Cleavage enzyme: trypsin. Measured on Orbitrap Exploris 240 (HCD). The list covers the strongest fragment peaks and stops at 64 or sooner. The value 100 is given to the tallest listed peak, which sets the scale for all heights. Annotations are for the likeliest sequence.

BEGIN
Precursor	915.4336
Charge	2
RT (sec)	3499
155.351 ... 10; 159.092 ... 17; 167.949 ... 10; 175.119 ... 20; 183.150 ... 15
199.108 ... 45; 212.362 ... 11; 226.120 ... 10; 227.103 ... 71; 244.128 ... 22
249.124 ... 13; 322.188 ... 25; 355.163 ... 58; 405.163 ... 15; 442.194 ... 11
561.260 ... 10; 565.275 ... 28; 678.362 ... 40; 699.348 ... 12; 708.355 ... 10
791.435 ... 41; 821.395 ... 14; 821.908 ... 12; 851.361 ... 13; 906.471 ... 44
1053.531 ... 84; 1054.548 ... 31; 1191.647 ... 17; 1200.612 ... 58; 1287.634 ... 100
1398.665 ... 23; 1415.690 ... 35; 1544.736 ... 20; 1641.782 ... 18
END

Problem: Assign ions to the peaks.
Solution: 175.119: y1, 199.108: int(PE-CO), 227.103: int(PE), 322.188: y2, 355.163: int(PEQ), 442.194: int(PEQS), 565.275: y4, 678.362: y5, 699.348: y11-H2O²⁺, 708.355: y11²⁺, 791.435: y6, 821.395: y13²⁺, 906.471: y7, 1053.531: y8, 1200.612: y9, 1287.634: y10, 1398.665: y11-NH3, 1415.690: y11, 1544.736: y12, 1641.782: y13

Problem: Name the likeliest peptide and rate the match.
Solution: GMPEQSFFDILNEFR - 99%

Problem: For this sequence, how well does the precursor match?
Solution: With a calculated m/z of 915.4300, the error comes to +3.9 ppm.

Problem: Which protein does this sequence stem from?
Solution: Signal-induced proliferation-associated 1-like protein 3 (SIPA1L3, O60292), residues 212 to 226.

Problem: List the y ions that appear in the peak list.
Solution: y1, y2, y4, y5, y6, y7, y8, y9, y10, y11, y12 and y13.

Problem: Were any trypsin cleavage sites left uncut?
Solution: No, none.